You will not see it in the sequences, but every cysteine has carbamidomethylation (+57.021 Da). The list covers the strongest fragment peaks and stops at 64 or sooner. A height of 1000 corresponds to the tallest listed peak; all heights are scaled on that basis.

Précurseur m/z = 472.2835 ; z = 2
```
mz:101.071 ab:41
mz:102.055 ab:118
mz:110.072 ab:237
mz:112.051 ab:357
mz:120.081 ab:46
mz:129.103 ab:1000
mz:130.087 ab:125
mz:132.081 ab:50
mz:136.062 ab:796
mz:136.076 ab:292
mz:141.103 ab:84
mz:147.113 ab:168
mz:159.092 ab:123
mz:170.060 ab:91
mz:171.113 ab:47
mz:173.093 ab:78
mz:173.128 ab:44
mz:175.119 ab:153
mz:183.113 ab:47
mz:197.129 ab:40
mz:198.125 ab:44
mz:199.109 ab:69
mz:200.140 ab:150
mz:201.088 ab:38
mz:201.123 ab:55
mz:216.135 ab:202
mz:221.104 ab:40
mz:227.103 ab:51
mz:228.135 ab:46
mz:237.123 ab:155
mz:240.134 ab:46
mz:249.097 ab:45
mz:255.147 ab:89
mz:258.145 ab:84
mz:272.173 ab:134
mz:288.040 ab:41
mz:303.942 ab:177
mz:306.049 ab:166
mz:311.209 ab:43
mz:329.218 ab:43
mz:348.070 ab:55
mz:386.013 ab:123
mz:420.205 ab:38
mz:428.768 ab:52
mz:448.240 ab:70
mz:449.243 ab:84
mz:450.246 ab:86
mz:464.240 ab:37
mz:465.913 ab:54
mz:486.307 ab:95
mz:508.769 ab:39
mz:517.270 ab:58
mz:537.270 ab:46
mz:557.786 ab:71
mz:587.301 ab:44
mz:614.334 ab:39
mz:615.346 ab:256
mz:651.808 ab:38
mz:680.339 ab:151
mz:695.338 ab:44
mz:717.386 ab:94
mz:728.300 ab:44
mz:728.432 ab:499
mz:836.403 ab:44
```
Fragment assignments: 175.119 is y1 | 272.173 is y2 | 486.307 is y4 | 615.346 is y5 | 728.432 is y6 | 428.768 is y7 2+ | 216.135 is b2 | 329.218 is b3 | 255.147 is y2-NH3 | 198.125 is b2-H2O | 199.109 is b2-NH3 | 311.209 is b3-H2O | 102.055 is imm E
Suggested sequence: SKLETLPR (0.99)
Theoretical neutral mass: 942.5498 Da
Error: +2.8 ppm
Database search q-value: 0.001
Taxon: Mus musculus
Residues the ladder does not order: T5-L6

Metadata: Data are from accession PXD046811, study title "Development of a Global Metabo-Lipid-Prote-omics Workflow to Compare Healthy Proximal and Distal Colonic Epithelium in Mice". Source organism: Mus musculus. Recorded for this sample: genotype: wild type; health: healthy. Enzyme used for proteolysis: trypsin. Spectra were recorded on Q Exactive HF-X using HCD fragmentation.